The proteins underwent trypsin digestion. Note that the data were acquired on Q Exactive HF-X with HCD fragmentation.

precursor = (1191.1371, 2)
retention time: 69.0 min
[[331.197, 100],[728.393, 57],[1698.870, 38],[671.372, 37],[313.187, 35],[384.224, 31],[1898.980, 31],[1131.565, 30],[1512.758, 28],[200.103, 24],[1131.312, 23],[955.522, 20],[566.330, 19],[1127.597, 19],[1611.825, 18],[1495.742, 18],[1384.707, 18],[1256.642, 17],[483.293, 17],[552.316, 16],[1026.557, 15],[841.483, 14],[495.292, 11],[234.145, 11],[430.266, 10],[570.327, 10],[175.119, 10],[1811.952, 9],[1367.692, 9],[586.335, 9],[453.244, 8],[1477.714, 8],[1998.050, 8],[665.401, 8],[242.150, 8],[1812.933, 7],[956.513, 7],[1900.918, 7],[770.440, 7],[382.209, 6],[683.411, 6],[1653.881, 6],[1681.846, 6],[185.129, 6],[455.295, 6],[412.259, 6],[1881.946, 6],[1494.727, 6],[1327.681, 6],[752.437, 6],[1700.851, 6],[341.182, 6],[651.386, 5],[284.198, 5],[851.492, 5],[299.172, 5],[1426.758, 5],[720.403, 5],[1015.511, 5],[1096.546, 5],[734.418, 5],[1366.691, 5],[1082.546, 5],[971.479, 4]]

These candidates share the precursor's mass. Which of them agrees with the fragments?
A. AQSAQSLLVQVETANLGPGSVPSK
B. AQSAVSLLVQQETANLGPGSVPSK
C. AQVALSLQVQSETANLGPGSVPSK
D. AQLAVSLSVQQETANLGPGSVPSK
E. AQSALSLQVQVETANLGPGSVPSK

D, i.e. AQLAVSLSVQQETANLGPGSVPSK.

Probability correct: 99%
Ion assignments: y3 = 331.20, y8 = 728.39, y17 = 1698.87, y7 = 671.37, b3 = 313.19, b4 = 384.22, y19 = 1898.98, y15 = 1512.76, b2 = 200.10, y10 = 955.52, y12 = 1127.60, y16 = 1611.83, y15-NH3 = 1495.74, y14 = 1384.71, y13 = 1256.64, b5 = 483.29, b6-H2O = 552.32, y11 = 1026.56, y9 = 841.48, y2 = 234.15, y4 = 430.27, b6 = 570.33, y18 = 1811.95, y14-NH3 = 1367.69, y20 = 1998.05, b7-H2O = 665.40, QL internal = 242.15, b8 = 770.44, NLGP internal = 382.21, b7 = 683.41, b16 = 1653.88, y17-NH3 = 1681.85, LA internal = 185.13, a5 = 455.30, y4-H2O = 412.26, y19-NH3 = 1881.95, b8-H2O = 752.44, PGSV internal = 341.18, LAV internal = 284.20, b9-H2O = 851.49, ANL internal = 299.17, b14 = 1426.76, y14-H2O = 1366.69